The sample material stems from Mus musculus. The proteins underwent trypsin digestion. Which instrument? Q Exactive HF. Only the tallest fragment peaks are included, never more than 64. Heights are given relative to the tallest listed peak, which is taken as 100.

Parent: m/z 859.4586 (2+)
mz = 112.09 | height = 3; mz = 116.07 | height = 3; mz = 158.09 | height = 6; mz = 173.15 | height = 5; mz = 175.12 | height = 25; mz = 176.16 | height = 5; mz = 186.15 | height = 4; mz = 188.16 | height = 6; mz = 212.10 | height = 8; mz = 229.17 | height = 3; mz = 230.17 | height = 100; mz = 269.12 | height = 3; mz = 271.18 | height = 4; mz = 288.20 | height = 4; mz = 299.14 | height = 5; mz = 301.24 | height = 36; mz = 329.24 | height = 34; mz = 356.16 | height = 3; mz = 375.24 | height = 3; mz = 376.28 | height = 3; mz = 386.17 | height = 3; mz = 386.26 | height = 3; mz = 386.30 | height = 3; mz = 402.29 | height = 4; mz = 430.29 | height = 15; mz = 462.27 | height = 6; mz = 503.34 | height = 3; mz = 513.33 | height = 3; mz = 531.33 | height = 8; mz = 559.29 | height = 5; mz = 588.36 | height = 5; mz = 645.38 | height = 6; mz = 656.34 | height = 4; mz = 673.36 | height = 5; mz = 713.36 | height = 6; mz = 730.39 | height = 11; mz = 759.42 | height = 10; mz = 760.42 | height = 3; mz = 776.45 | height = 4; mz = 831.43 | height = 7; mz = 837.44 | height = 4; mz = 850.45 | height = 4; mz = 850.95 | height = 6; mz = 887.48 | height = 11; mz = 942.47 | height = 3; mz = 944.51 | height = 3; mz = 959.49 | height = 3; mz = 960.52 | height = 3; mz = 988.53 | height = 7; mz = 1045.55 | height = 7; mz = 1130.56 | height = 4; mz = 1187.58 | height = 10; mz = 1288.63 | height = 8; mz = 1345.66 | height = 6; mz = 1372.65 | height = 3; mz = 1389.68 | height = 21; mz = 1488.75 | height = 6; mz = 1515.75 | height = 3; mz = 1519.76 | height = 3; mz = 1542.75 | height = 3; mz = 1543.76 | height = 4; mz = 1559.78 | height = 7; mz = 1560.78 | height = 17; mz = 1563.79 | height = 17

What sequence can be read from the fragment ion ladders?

For precursor m/z 859.4586 and charge 2+: neutral mass 1716.903 Da.

y ions: C-terminus first, starting mass water plus a proton (19.018):
y1 175.12: +156.10 = R
y2 288.20: +113.08 = L/I
y3 375.24: +87.04 = S
y4 462.27: +87.03 = S
y6 673.36: +211.09 = a gap that fits N + P (order open)
y7 730.39: +57.03 = G
y8 831.43: +101.04 = T
y9 959.49: +128.06 = Q
y11 1130.56: +171.07 = a gap that fits G + N (order open)
y12 1187.58: +57.02 = G
y13 1288.63: +101.05 = T
y14 1389.68: +101.05 = T
Difference between MH+ and the last y ion: 328.23 = V with the terminal +229.16

In the b series, reading runs from the N-terminus and begins at a proton (1.007):
b1 329.24: +328.23 = V with the terminal +229.16
b2 430.29: +101.05 = T
b3 531.33: +101.04 = T
b4 588.36: +57.03 = G
b5 645.38: +57.02 = G
b6 759.42: +114.04 = N
b7 887.48: +128.06 = Q
b8 988.53: +101.05 = T
b9 1045.55: +57.02 = G

Putting the steps together: [TMT6plex]-VTTGGNQTG[211.09]SSLR. This is not a full sequence. L = Leu or Ile.

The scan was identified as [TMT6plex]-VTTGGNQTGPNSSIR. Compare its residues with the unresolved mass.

The gap of 211.09 is PN, calculated 211.096.
The whole peptide comes to 1716.896 Da, against 1716.903 measured.

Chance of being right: 0.99
Fragment annotation: 112.09 R-NH3 immonium; 158.09 y1-NH3; 175.12 y1; 212.10 int(PN); 230.17 tag ion; 269.12 int(GPN); 271.18 y2-NH3; 288.20 y2; 299.14 int(PNS); 301.24 a1; 329.24 b1; 356.16 int(GPNS); 375.24 y3; 386.17 int(PNSS); 402.29 a2; 430.29 b2; 462.27 y4; 503.34 a3; 513.33 b3-H2O; 531.33 b3; 559.29 y5-NH3; 588.36 b4; 645.38 b5; 656.34 y6-NH3; 673.36 y6; 713.36 y7-NH3; 730.39 y7; 759.42 b6; 831.43 y8; 850.45 precursor-H2O++; 850.95 precursor-NH3++; 887.48 b7; 942.47 y9-NH3; 959.49 y9; 988.53 b8; 1045.55 b9; 1130.56 y11; 1187.58 y12; 1288.63 y13; 1372.65 y14-NH3; 1389.68 y14